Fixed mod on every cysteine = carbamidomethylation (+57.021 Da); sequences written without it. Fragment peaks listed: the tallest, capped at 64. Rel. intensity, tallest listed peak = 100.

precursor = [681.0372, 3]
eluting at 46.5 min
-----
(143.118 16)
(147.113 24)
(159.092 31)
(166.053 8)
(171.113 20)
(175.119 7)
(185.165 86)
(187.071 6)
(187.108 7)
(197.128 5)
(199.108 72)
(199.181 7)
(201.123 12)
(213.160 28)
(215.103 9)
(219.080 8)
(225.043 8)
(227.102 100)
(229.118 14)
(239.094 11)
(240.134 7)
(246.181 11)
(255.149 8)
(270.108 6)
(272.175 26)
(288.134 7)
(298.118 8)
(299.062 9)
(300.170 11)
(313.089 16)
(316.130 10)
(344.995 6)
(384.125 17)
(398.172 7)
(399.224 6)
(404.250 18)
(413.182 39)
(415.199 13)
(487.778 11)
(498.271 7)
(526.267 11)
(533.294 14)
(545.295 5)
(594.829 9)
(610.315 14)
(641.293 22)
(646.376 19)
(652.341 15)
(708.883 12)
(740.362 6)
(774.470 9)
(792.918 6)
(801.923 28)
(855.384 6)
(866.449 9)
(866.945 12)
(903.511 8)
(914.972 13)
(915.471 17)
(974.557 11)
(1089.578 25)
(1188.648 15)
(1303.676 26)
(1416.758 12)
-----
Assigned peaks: 147.113 is y1 +K, 246.181 is y2 +V, 404.250 is y4 +GT, 533.294 is y5 +Q[Deamidated], 646.376 is y6 +L, 774.470 is y7 +K, 903.511 is y8 +E, 974.557 is y9 +A, 487.778 is y9 2+, 1089.578 is y10 +D, 545.295 is y10 2+, 1188.648 is y11 +V, 594.829 is y11 2+, 1303.676 is y12 +D, 652.341 is y12 2+, 1416.758 is y13 +L, 708.883 is y13 2+, 801.923 is y14 2+ +W, 866.449 is y15 2+ +E, 914.972 is y16 2+ +P, 610.315 is y16 3+, 213.160 is b2 +LV, 792.918 is y14-H2O 2+, 185.165 is a2, 187.071 is int DA, 187.108 is int DV-CO, 197.128 is int VP, 199.108 is int PE-CO, 201.123 is int TV, 215.103 is int DV, 227.102 is int PE, 229.118 is int LD, 272.175 is int WL-CO, 288.134 is int EW-CO, 298.118 is int EW-H2O, 300.170 is int WL, 316.130 is int EW, 413.182 is int PEW, 415.199 is int WLD, 526.267 is int PEWL, 641.293 is int PEWLD, 740.362 is int PEWLDV, 159.092 is imm(W), 866.945 is y15 2+ 13C, 915.471 is y16 2+ 13C
Candidate: LVPEWLDVDAEKLQ[Deamidated]GTVK, 0.99
Modified residues: deamidation on Q14; Calculated monoisotopic mass: 2040.0779 Da; Error: +5.8 ppm; Explained intensity: 83%; Bond coverage: 15 of 17; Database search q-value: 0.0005; Protein: Small ribosomal subunit protein uS4 (rpsD, C7GCX6); Taxon: Roseburia intestinalis; Measured neutral mass: 2040.090 Da; Order taken from the database: L1-V2, G15-T16

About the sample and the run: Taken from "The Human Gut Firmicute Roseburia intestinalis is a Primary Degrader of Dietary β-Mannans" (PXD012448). organism=Roseburia intestinalis L1-82. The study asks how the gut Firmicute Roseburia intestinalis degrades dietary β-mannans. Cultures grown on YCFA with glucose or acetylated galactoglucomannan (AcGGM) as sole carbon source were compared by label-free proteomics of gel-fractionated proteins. Recorded for this sample: strain: L1-82; genome: PRJNA30005; medium: YCFA with 0.5% acetylated galactoglucomannan; time: mid-exponential phase. The peptides result from digestion with trypsin. Which instrument and fragmentation? Q Exactive and HCD.